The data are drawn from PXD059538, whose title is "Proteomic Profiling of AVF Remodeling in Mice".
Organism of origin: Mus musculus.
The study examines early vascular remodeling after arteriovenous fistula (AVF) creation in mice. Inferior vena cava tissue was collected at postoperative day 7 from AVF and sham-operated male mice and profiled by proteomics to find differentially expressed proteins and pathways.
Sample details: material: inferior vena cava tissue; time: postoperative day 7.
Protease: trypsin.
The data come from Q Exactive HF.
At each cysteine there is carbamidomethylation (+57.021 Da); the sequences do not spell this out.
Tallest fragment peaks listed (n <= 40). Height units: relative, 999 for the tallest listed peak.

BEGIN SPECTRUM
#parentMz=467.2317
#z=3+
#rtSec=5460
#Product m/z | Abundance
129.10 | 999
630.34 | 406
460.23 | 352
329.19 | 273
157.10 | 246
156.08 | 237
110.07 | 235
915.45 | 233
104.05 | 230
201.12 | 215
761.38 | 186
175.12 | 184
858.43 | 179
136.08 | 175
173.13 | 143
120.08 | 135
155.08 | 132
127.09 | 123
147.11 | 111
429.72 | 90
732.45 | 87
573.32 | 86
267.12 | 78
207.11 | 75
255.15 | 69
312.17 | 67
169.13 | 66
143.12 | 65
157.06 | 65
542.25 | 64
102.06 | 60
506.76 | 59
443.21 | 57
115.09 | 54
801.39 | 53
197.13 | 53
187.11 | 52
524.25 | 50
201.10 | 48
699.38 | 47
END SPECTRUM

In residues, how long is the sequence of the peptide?
Length: 15 residues.

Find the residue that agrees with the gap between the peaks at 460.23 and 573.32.
The peaks are 113.09 apart, matching leucine or isoleucine (L/I) with residue mass 113.08.

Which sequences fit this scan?
GVSSGPGPMGLMGPR (0.99)

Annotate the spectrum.
m/z 129.10: a2
m/z 630.34: y6
m/z 460.23: y4
m/z 329.19: y3
m/z 157.10: b2
m/z 915.45: y9
m/z 104.05: imm M
m/z 761.38: y7
m/z 175.12: y1
m/z 858.43: y8
m/z 155.08: int GP
m/z 127.09: int GP-CO
m/z 429.72: y8 2+
m/z 573.32: y5
m/z 255.15: y2-NH3
m/z 312.17: y3-NH3
m/z 542.25: b7
m/z 506.76: y10 2+
m/z 443.21: y4-NH3
m/z 187.11: int VS
m/z 524.25: b7-H2O

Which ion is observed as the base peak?
Assignment for m/z 129.10: a2, i.e. the first 2 residues (GV), charge 1+, minus CO.

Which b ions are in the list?
b2 and b7.

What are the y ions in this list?
y1, y3, y4, y5, y6, y7, y8, y9 and y10.

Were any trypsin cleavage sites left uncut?
No, none.